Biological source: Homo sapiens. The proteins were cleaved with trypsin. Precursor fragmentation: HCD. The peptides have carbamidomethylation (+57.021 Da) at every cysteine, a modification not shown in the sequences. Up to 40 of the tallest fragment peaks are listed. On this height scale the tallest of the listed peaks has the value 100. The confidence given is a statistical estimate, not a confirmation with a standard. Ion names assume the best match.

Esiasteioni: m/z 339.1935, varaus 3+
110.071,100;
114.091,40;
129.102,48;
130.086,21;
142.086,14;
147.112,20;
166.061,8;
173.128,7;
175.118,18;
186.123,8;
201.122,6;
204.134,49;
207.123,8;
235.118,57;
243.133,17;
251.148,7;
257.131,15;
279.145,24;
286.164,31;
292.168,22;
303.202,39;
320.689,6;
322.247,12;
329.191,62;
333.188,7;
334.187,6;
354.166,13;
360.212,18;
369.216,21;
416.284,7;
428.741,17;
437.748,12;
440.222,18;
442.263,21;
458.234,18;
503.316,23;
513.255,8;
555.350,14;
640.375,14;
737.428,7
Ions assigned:
110.071: Imm-H
114.091: a1+
129.102: y1-H2O+
130.086: y1-NH3+
142.086: b1+
147.112: y1+
173.128: internal SL-CO
186.123: y2-H2O+
201.122: internal SL
204.134: y2+
207.123: internal HP-CO
235.118: internal HP
251.148: a2+
257.131: b4++
279.145: b2+
292.168: y8+++
303.202: y3+
320.689: y6++
333.188: precursor-H2O+++
360.212: y7-H2O++
369.216: y7++
416.284: y4+
428.741: y8-H2O++
437.748: y8++
503.316: y5+
513.255: b4+
640.375: y6+
737.428: y7+
Candidate sequences:
1) [Acetyl]-VHPHSLVGK, probability 99%
Theoretical neutral mass: 1014.5611 Da | Intensity explained: 72% | Precursor neutral mass: 1014.559 Da